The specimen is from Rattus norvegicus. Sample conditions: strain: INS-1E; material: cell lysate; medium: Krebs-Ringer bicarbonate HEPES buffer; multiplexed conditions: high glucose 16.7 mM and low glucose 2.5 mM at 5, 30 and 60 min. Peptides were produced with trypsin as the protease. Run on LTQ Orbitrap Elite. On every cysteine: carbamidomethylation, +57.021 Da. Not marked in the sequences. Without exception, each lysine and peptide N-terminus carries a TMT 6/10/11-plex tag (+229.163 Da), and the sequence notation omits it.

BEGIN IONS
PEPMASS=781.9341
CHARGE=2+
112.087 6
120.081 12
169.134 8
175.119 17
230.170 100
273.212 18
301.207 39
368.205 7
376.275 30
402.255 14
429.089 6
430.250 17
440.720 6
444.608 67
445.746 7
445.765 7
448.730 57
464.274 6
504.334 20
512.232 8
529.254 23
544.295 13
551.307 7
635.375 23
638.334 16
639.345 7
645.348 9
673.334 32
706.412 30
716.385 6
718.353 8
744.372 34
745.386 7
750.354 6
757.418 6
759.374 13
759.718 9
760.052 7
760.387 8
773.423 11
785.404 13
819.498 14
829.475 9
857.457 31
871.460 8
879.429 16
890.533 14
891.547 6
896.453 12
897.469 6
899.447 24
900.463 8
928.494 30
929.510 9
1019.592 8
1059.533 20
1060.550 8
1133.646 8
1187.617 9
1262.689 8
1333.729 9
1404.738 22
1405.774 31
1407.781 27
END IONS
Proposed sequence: AENEALAMQK
Confidence: confident
Alternative assignments: none found
Chemical formula: C61[13C]8H117N15[15N]2O21S | Calculated mass: 1561.8540 Da | Error: -0.2 ppm | Matched intensity: 45% | Protein: B-cell receptor-associated protein (Bcap31, A0A0G2JXK2) | Protein's organism: Rattus norvegicus
Identified fragments: intact tag (230.170), a1 (273.212), b1 (301.207), y1 (376.275), a2 (402.255), b2 (430.250), y2 (504.334), b3 (544.295), y3 (635.375), b4 (673.334), y4 (706.412), b5 (744.372), parent-NH3^2+ (773.423), y5 (819.498), b6 (857.457), y6 (890.533), b7 (928.494), b8 (1059.533)